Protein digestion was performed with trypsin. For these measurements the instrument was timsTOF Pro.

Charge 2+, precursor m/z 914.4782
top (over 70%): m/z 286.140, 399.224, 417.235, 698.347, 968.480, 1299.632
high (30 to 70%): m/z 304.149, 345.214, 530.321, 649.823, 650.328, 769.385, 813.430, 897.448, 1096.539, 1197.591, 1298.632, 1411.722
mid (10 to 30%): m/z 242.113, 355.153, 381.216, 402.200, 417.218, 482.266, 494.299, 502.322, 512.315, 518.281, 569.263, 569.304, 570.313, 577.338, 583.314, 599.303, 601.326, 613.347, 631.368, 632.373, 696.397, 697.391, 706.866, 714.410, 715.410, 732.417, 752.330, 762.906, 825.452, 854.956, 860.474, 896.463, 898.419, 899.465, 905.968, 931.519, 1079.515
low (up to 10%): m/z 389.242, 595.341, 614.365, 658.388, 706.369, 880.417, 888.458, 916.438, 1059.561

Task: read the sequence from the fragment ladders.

The precursor at m/z 914.4782, charge 2+, has a neutral mass of 1826.942 Da.

y ladder, starting at 19.018 for water plus a proton, read from the C-terminus:
y 345.214: +326.196 = a gap of unknown composition
y 569.304: +224.090 = possibly H + S (order not shown)
y 698.347: +129.043 = E
y 769.385: +71.038 = A
y 897.448: +128.063 = Q
y 968.480: +71.032 = A
y 1096.539: +128.059 = Q
y 1197.591: +101.052 = T
y 1298.632: +101.041 = T
y 1411.722: +113.090 = L/I
From the last y ion to the whole peptide (MH+): 416.23 = a gap of unknown composition

In the b series, reading runs from the N-terminus and begins at a proton (1.007):
b 304.149: +303.142 = possibly M(+15.99) + R (order not shown)
b 417.235: +113.086 = L/I
b 530.321: +113.086 = L/I
b 631.368: +101.047 = T
b 732.417: +101.049 = T
b 860.474: +128.057 = Q
b 931.519: +71.045 = A
b 1059.561: +128.042 = Q

Sequence with mass gaps: {303.142}LLTTQAQAE{224.090}{326.196}. Leu and Ile weigh the same, so both are written L.

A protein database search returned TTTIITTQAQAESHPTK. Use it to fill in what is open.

- TTT: calculated 303.143, observed 303.142
- SH: calculated 224.091, observed 224.090
- PTK: calculated 326.195, observed 326.196
The whole peptide comes to 1826.937 Da, against 1826.942 measured.

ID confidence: 0.99
Fragment assignments: y3 345.214 | y5 569.304 | y6 698.347 | y7 769.385 | y8 897.448 | y9 968.480 | y10 1096.539 | y11 1197.591 | y11++ 599.303 | y12 1298.632 | y12++ 649.823 | y13 1411.722 | y13++ 706.369 | y14++ 762.906 | y15++ 813.430 | b3 304.149 | b4 417.235 | b5 530.321 | b6 631.368 | b7 732.417 | b8 860.474 | b9 931.519 | b10 1059.561 | y8-NH3 880.417 | y10-NH3 1079.515 | y16-H2O++ 854.956 | b3-H2O 286.140 | b4-H2O 399.224 | b5-H2O 512.315 | b7-H2O 714.410 | a4 389.242 | a5 502.322 | parent-NH3++ 905.968 | int TTQA 402.200 | y12++ 13C 650.328 | y12 13C 1299.632